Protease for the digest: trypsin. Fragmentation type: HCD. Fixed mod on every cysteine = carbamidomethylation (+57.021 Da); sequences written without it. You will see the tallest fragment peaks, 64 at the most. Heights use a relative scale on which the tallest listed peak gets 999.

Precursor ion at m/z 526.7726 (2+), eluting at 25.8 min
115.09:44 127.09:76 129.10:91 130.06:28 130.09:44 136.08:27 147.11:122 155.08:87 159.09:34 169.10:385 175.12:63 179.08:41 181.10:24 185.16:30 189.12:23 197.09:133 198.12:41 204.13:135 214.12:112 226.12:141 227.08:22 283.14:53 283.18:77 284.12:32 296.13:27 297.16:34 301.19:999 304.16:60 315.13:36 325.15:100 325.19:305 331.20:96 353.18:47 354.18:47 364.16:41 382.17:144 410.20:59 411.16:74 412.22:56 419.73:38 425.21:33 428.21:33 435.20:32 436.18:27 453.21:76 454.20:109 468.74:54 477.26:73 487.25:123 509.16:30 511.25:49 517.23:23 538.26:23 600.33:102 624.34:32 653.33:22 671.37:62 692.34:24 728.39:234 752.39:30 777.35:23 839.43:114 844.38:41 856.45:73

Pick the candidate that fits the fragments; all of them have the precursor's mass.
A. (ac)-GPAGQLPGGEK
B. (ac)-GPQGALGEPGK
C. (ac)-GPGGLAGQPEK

(B)
Ion types: b and y; matched: 9 for A, 13 for B and 4 for C.

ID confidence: 0.99
Matched peaks:
y1: 147.11
y2: 204.13
y3: 301.19
y5: 487.25
y6: 600.33
y7: 671.37
y8: 728.39
y9: 856.45
y10++: 477.26
b2: 197.09
b3: 325.15
b4: 382.17
b5: 453.21
y1-H2O: 129.10
y1-NH3: 130.09
y3-H2O: 283.18
y4-H2O: 412.22
y9-NH3: 839.43
y9-H2O++: 419.73
y10-NH3++: 468.74
b2-H2O: 179.08
b4-H2O: 364.16
b5-H2O: 435.20
b5-NH3: 436.18
a2: 169.10
a3: 297.16
a4: 354.18
a5: 425.21
int. PG-CO: 127.09
int. PG: 155.08
int. PQ-CO: 198.12
int. PQ: 226.12
int. PQG: 283.14
int. GEP: 284.12